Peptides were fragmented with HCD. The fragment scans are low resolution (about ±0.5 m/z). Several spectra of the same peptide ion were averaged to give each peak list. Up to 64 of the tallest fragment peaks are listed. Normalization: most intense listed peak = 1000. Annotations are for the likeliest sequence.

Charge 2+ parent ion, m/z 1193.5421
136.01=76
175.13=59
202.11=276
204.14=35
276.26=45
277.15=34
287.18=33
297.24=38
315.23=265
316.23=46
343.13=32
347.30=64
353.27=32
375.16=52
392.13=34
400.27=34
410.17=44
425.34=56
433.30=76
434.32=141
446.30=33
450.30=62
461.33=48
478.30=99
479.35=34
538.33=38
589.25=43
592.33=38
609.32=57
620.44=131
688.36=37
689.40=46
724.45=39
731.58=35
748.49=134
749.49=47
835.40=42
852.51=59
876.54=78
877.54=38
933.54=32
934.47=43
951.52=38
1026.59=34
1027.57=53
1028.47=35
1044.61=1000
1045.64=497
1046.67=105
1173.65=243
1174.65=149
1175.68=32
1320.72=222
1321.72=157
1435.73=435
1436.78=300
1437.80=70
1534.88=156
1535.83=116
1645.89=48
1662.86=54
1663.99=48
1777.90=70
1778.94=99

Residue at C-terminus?
Arginine [R].

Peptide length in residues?
Number of residues: 20.

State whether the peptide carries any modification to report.
No, nothing to report.

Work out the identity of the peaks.
y1 (175.13) | y2 (276.26) | y3 (347.30) | y4 (434.32) | y5 (620.44) | y6 (748.49) | y7 (876.54) | y9 (1044.61) | y10 (1173.65) | y11 (1320.72) | y12 (1435.73) | y13 (1534.88) | y14 (1662.86) | y15 (1777.90) | b2 (202.11) | b3 (315.23) | b4 (478.30) | b5 (609.32) | b6 (724.45) | b7 (852.51) | b8 (951.52) | y9-H2O (1026.59) | y14-NH3 (1645.89) | b3-H2O (297.24) | b4-NH3 (461.33) | b5-NH3 (592.33) | b7-NH3 (835.40) | b8-H2O (933.54) | b8-NH3 (934.47) | a3 (287.18) | a4 (450.30) | imm(Y) (136.01) | b4 iso1 (479.35) | y6 iso1 (749.49) | y7 iso1 (877.54) | y9 iso1 (1045.64) | y10 iso1 (1174.65) | y11 iso1 (1321.72) | y12 iso1 (1436.78) | y13 iso1 (1535.83) | y14 iso1 (1663.99)

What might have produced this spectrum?
1. SNLYMDQVDFEPAQQWSATR (prob. 0.99)

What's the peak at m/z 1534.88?
At m/z 1534.88 the ion is y13, which denotes the last 13 residues (VDFEPAQQWSATR), charge 1+.

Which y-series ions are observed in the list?
y1, y2, y3, y4, y5, y6, y7, y9, y10, y11, y12, y13, y14 and y15.